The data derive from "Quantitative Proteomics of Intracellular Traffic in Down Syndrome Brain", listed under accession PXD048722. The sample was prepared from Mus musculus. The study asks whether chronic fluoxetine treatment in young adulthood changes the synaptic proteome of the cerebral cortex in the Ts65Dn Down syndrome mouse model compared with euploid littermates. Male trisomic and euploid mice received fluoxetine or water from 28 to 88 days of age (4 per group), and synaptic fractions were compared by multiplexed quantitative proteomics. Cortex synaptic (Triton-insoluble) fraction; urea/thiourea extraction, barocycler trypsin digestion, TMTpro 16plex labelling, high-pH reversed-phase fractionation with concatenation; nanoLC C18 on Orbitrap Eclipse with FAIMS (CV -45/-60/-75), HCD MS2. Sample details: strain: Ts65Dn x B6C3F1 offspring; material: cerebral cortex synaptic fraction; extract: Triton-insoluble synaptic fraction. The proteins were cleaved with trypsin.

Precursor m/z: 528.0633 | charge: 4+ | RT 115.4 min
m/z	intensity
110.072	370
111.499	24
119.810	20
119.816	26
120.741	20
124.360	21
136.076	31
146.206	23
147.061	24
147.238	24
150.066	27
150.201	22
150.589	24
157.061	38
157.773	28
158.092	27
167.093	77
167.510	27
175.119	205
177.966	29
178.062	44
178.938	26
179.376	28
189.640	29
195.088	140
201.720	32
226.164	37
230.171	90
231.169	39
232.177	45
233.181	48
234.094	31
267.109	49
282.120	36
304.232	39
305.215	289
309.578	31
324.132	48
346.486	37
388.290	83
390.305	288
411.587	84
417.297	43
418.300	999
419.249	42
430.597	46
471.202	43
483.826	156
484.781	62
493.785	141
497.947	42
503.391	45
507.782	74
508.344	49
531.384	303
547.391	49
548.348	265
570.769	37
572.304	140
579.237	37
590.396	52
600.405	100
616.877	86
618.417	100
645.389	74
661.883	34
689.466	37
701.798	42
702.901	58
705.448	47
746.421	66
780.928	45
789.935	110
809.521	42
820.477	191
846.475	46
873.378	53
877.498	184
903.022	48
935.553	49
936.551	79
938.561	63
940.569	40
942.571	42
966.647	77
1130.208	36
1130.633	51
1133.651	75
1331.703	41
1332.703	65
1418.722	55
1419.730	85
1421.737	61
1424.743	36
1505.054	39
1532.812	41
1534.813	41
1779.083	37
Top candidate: (tmtpro)-LISSDGHEFIVK(tmtpro)R (confident)
Modifications: a TMTpro tag on the N-terminus and a TMTpro tag on K12 | Chemical formula: C83[13C]14H159N21[15N]4O26 | Monoisotopic mass: 2108.2239 Da | Mass error: +0.1 ppm | Share of listed intensity explained: 65% | Cleavages seen: 9 of 12 | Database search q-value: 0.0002 | Source protein: Elongin-C (Eloc, P83940) | Residues: 21-33 | Observed mass: 2108.224 Da | Stretches of unproven order: F9-K12
Assignments: 110.07 imm(H); 158.09 y1-NH3; 167.09 int. GH-CO; 175.12 y1; 195.09 int. GH; 267.11 int. HE; 305.22 whole tag; 324.13 int. GHE; 390.31 a1; 411.59 y7+++; 418.30 b1; 430.60 y8+++; 471.20 int. GHEF; 483.83 y5++; 497.95 y10+++; 503.39 a2; 507.78 b7++; 531.38 b2; 548.35 y6++; 572.30 b8++; 590.40 y2-NH3; 600.41 b3-H2O; 616.88 y7++; 618.42 b3; 645.39 y8++; 689.47 y3-NH3; 702.90 y9++; 705.45 b4; 746.42 y10++; 780.93 y11-H2O++; 789.94 y11++; 820.48 b5; 846.48 y12++; 877.50 b6; 966.65 y5